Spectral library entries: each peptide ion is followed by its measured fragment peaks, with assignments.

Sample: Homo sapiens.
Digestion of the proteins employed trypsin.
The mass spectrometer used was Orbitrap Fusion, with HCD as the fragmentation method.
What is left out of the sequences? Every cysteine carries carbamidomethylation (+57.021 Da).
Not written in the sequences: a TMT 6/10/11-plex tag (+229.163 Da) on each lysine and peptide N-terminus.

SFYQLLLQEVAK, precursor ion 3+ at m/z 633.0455
101.0709	10	immonium Q
120.0808	25	immonium F
136.0756	8	immonium Y
173.4566	41	?
173.4663	3	?
175.1186	3	?
208.0969	3	?
216.0975	5	?
227.1757	4	int LL
230.1139	4	int QE-28
230.1701	19	cleaved tag
240.0975	4	int QE-18
241.0819	4	?
242.1492	10	int QL
243.1325	3	?
246.1276	4	?
258.1080	10	int QE
305.1132	19	?
307.1294	4	?
314.1704	4	?
371.1922	7	int LQE
376.2751	48	y1
378.1992	19	?
393.2386	9	y5-18(2+)
404.1818	6	?
433.2973	17	?
434.7421	23	?
447.3126	79	y2
463.3066	4	?
464.2702	14	b2
473.2038	4	?
491.2829	8	?
502.3185	35	?
504.3308	4	?
546.3811	48	y3
564.2128	4	?
575.3095	3	?
575.3713	4	?
627.3350	16	b3
630.3784	4	?
644.3611	6	?
657.4143	6	y4-18
674.4348	5	?
675.4237	43	y4
676.8798	5	?
688.4031	4	?
690.9119	9	?
717.4082	7	?
754.3927	4	?
755.3928	80	b4
785.4694	4	y5-18
786.4587	15	y5-17
788.4477	9	?
803.4830	32	y5
840.4818	8	a5
860.4827	6	?
867.4754	5	?
868.4766	100	b5
881.5324	4	?
889.4256	3	?
916.5684	12	y6
953.5677	3	a6
981.5601	60	b6
1094.6431	17	b7
Match confidence: 99%

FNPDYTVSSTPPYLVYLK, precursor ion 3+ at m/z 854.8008
136.0756	21	immonium Y
173.4529	7	?
173.4624	10	?
230.1700	15	cleaved tag
233.1279	5	int PY-28
247.1068	6	?
261.1231	9	int PY
322.1870	24	?
330.1806	6	?
352.1839	5	?
358.1758	14	int PPY
374.2069	7	int PYL
376.2752	34	y1
377.2376	4	b1
433.7167	7	?
443.2647	8	?
444.2651	8	?
471.2604	18	int PPYL
475.2346	30	?
484.2405	13	?
489.3595	28	y2
491.2814	26	b2
524.7678	10	?
542.3339	6	?
562.8501	4	y7(2+)
570.3297	17	int PPYLV
577.2896	5	?
611.3759	100	y8(2+)
652.4230	64	y3
702.3598	4	?
703.3616	54	b4
733.3933	7	int PPYLVY
751.4922	45	y4
846.4752	5	?
864.5739	20	y5
866.4250	35	b5
923.4462	5	?
939.4791	5	a6
949.4626	35	b6-18
967.4725	49	b6
1027.6356	11	y6
1048.5220	4	b7-18
1066.5366	23	b7
1124.6932	31	y7
1135.5615	5	b8-18
1153.5718	19	b8
1204.5850	4	?
1220.7369	4	?
1221.7439	78	y8
1222.5931	19	b9-18
1240.6030	11	b9
1265.6196	6	?
1279.6216	5	?
1297.6364	8	?
1306.6370	4	?
1313.6509	8	a10
1323.6416	23	b10-18
1341.6472	26	b10
1380.6567	8	?
1387.7010	13	?
1496.8553	5	y11
1551.7550	5	?
1553.7598	4	?
1929.0564	5	?
Match confidence: 99%

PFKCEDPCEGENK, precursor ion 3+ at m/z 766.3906
118.0560	2	?
173.1492	2	?
173.4543	8	?
173.4639	5	?
230.1700	25	cleaved tag
248.1802	2	?
376.2750	6	y1
416.2780	3	b3(2+)
474.2915	2	b2
490.3187	8	y2
496.2931	2	b4(2+)
531.7577	5	y7(2+)
546.8175	3	?
560.8140	5	b5(2+)
569.8276	2	?
582.3370	5	?
617.8259	4	?
618.3284	100	b6(2+)
666.8582	2	b7(2+)
676.3824	12	y4
732.8722	3	?
736.3865	2	?
744.4051	3	?
746.8724	2	b8(2+)
747.3749	3	b8(2+) iso1
758.4411	2	?
760.3851	5	precursor-18(3+)
787.4174	2	y5-18
790.4850	2	?
797.3953	2	?
805.4258	7	y5
811.3920	4	b9(2+)
840.4077	2	?
904.4298	3	b11(2+)
905.3840	1	?
907.3937	1	?
908.3931	2	?
912.4350	2	y11(2+)
961.9442	3	?
965.4516	3	y6
974.5018	2	?
986.4706	2	?
1006.4842	3	?
1034.5007	6	?
1044.4982	3	y7-18
1061.5063	5	?
1062.5088	65	y7
1070.0110	5	?
1070.5183	15	?
1071.0164	26	?
1077.5312	3	?
1078.5225	7	?
1079.5255	8	?
1080.5295	9	?
1177.5431	5	y8
1235.6490	12	b6
1304.7211	2	?
1375.7490	3	?
1376.7581	3	?
1378.7745	3	?
1379.7573	2	?
1466.6210	1	y10
1467.6245	2	y10 iso1
1989.8896	1	?
Match confidence: 99%

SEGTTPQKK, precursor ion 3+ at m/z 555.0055
110.0712	12	?
173.4519	3	?
173.4612	12	?
175.1187	5	?
230.1699	32	cleaved tag
248.1657	3	?
248.1803	15	?
305.1869	3	?
317.2022	3	b1
335.6680	3	?
367.2704	3	y2(2+)
376.2751	13	y1
396.1927	4	?
417.2636	3	?
428.3066	3	?
433.2970	4	?
446.2443	5	b2
479.8265	16	y4(2+)
491.6937	5	?
503.2670	3	b3
513.3360	3	?
530.3508	4	y5(2+)
533.7951	4	?
534.3396	3	?
539.9926	3	?
540.3295	14	?
541.3913	5	?
545.8267	16	?
546.7845	5	?
546.8306	20	?
547.2881	7	?
549.0014	8	precursor-18(3+)
549.3348	9	precursor-17(3+)
604.3138	5	b4
609.3848	8	y7(2+)
644.3708	3	b8(2+)
644.8718	4	b8(2+) iso1
653.3762	9	?
660.3586	3	?
673.9078	4	y8(2+)
678.4494	10	?
705.3636	9	b5
717.4226	17	?
731.9279	3	?
732.4335	5	?
733.5353	3	y2
736.8608	3	?
744.4342	4	?
744.9346	6	?
745.4376	7	?
752.9399	29	?
753.4415	55	?
753.9413	85	?
754.4443	100	?
768.4417	3	?
802.5203	3	?
803.5298	3	?
952.4525	3	?
958.6466	9	y4
1278.7177	3	?
1348.7454	6	?
1350.7511	5	?
1352.7656	6	?
1354.7661	6	?
Match confidence: 99%